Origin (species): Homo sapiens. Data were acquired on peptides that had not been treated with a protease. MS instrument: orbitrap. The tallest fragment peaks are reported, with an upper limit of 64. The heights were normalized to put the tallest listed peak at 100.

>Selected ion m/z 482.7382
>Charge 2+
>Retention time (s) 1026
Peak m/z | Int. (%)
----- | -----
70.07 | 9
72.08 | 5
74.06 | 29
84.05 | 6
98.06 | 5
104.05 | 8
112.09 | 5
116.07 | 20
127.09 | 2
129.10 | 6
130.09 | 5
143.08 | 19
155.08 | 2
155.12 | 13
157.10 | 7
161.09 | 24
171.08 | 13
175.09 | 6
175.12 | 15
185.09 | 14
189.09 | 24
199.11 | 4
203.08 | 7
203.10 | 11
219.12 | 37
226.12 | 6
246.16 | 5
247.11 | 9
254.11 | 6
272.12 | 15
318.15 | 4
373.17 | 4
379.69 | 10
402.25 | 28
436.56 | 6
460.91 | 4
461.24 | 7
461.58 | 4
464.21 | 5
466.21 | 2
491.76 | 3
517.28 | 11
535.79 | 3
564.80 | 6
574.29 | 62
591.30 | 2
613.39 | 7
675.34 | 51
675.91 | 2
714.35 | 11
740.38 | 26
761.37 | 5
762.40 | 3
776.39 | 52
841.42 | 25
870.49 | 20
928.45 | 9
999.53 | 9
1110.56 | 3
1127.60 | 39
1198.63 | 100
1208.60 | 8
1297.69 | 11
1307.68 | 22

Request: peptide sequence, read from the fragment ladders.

The 2+ precursor ion, m/z 482.7382, has neutral mass 963.462 Da.

In the y series, reading runs from the C-terminus and begins at water plus a proton (19.018):
y1 175.12: +156.10 = R
y2 246.16: +71.04 = A
y? 402.25: +156.09 = tentatively R, or G + V, order unknown
y? 517.28: +115.03 = D
y? 574.29: +57.01 = G
y? 675.34: +101.05 = T
y? 776.39: +101.05 = T
From the end of the y ladder to the whole peptide (MH+): 188.08 = tentatively G + M, or S + T, order unknown

Together the steps give {188.08}TTGD{156.09}AR, with each open stretch written as its mass.

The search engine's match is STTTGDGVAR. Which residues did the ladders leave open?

- ST: calculated 188.080, observed 188.08
- GV: calculated 156.090, observed 156.09
Whole peptide: calculated 963.462 Da, measured 963.462.

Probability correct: 0.99
Peak identities: [(175.12, "y1"), (246.16, "y2"), (402.25, "y4"), (517.28, "y5"), (574.29, "y6"), (675.34, "y7"), (776.39, "y8"), (189.09, "b2"), (379.69, "y8-H2O++"), (171.08, "b2-H2O"), (272.12, "b3-H2O"), (373.17, "b4-H2O"), (161.09, "a2"), (72.08, "imm V"), (74.06, "imm T"), (112.09, "imm R-NH3")]